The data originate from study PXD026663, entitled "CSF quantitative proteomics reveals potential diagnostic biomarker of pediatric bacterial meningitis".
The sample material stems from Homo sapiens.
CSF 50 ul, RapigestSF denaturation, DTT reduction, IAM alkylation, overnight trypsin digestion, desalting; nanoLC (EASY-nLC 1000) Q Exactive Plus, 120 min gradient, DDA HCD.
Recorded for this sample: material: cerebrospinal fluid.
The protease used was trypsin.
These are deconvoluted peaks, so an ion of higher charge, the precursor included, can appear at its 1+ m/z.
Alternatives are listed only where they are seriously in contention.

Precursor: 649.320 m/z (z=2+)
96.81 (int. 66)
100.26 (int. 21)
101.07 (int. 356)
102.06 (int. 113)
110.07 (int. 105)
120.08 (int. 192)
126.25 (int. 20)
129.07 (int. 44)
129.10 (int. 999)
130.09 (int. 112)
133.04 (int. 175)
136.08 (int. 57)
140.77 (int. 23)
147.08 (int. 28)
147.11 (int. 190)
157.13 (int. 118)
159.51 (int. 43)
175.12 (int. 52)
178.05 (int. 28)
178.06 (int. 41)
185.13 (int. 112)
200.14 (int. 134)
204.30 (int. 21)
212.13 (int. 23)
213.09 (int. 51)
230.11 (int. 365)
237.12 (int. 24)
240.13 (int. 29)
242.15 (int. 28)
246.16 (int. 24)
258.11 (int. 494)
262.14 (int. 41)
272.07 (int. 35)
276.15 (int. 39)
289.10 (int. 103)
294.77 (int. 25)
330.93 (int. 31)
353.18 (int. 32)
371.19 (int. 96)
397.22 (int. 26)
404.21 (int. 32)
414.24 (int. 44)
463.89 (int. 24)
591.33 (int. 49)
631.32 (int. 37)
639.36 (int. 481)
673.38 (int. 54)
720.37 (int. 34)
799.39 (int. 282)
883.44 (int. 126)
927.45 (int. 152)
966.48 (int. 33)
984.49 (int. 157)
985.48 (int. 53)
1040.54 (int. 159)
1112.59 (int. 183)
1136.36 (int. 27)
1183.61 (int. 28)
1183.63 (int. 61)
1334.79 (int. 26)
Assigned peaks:
175.12,y(1)
246.16,y(2)
414.24,y(4)
639.36,y(6)
799.39,y(7)
927.45,y(8)
1040.54,y(9)
129.07,b(1)
258.11,b(2)
371.19,b(3)
397.22,y(4)-NH3
353.18,b(3)-H2O
101.07,a(1)
230.11,a(2)
240.13,PAA internal
102.06,imm(E)
133.04,imm(C(cam))
Peptide: [+57.0215]-AELQC[+57.0215]PQPAAR - low, 60% or AE[+57.0215]LQC[+57.0215]PQPAAR - very low, 25%
The doubt is over which residue is modified.
Protein: Complement C3 (C3, P01024); Location: 658-668; Taxon: Homo sapiens; Observed mass: 1296.625 Da